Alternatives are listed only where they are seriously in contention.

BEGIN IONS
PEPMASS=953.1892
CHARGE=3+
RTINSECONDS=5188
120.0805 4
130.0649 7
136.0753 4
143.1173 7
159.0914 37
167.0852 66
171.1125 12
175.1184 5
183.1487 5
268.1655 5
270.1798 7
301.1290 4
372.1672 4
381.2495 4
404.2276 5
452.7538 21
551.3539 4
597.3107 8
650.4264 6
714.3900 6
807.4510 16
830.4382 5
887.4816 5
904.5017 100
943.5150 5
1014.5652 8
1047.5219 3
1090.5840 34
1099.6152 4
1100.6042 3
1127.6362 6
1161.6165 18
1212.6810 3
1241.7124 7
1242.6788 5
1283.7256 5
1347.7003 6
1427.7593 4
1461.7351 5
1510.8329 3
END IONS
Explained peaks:
120.08 immonium F
136.08 immonium Y
143.12 a2
159.09 immonium W
171.11 b2
175.12 y1
268.17 int(PLG)
270.18 b3
301.13 int(NW)
372.17 int(NWA)
381.25 int(PLGL)
404.23 y7++
452.75 y8++
597.31 y5
650.43 b7
807.45 y7
887.48 y8-NH3
904.50 y8
1090.58 y9
1099.62 b11
1161.62 y10
1212.68 b12
1283.73 b13
1347.70 y11
1461.74 y12
1510.83 b15
Proposed peptide: AVVPLGLYTGQLALNWAWPPIFFGAR (confident)
Chemical formula: C141H205N33O31 | Theoretical neutral mass: 2856.5479 Da | Mass error: -0.8 ppm | Share of listed intensity explained: 71% | Cleavages seen: 14 of 25 | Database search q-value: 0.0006 | Source protein: Translocator protein (TSPO, P30536)

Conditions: Derived from Homo sapiens. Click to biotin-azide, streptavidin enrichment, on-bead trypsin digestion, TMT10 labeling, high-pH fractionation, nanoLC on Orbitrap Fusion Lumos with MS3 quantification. Digest: trypsin. Fragment spectra were generated by HCD and measured on Orbitrap Fusion Lumos.